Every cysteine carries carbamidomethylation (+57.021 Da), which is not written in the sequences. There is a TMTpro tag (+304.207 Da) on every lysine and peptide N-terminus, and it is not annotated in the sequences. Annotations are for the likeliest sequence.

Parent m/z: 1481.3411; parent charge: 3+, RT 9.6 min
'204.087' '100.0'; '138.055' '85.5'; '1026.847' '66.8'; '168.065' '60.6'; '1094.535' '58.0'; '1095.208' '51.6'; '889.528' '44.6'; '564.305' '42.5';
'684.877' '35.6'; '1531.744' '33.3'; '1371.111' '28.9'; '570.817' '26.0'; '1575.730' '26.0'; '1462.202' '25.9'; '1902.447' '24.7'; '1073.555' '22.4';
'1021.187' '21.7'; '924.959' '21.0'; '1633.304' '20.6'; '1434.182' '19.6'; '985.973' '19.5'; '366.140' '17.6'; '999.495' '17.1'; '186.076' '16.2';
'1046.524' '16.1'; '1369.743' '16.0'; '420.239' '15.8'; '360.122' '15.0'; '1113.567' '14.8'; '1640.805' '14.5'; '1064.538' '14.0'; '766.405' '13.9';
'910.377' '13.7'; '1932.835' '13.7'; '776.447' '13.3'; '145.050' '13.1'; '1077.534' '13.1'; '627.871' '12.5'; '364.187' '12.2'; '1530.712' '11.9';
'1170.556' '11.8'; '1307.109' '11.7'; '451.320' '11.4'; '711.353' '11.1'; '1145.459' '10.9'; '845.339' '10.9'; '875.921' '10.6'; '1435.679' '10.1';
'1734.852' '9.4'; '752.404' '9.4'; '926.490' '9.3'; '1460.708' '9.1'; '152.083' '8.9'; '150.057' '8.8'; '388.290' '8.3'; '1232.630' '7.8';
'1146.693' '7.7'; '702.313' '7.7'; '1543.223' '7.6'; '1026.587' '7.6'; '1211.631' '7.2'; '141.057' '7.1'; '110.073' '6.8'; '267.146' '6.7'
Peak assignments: 451.320 -> y1 +K, 926.490 -> y5, 1073.555 -> y6 +F, 1460.708 -> y10, 420.239 -> b1 +D, 564.305 -> b3 +GS, 776.447 -> b5 +IV, 889.528 -> b6 +I, 1026.587 -> b7 +H, 570.817 -> b8²⁺ +N, 684.877 -> b10²⁺ +LD, 766.405 -> b11²⁺ +Y, 1530.712 -> y11-NH3, 138.055 -> HexNAc fragment oxonium, 168.065 -> HexNAc-2H2O oxonium, 186.076 -> HexNAc-H2O oxonium, 204.087 -> HexNAc oxonium, 366.140 -> HexHexNAc oxonium, 1026.847 -> Y0³⁺, 1094.535 -> Y1³⁺, 110.073 -> imm(H)
Rank 1: DGSIVIHNLDYSDNGTFTCDVK carrying about 1362 Da of N-glycan of unsettled composition, taking the precursor as the M+1 isotope peak - high

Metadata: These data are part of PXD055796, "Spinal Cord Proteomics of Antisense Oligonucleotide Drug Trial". The sample was prepared from Homo sapiens. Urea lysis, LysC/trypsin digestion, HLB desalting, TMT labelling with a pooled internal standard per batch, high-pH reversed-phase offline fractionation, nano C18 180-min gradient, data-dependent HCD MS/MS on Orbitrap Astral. The proteins underwent trypsin digestion. Instrument = Orbitrap Astral; fragmentation = HCD.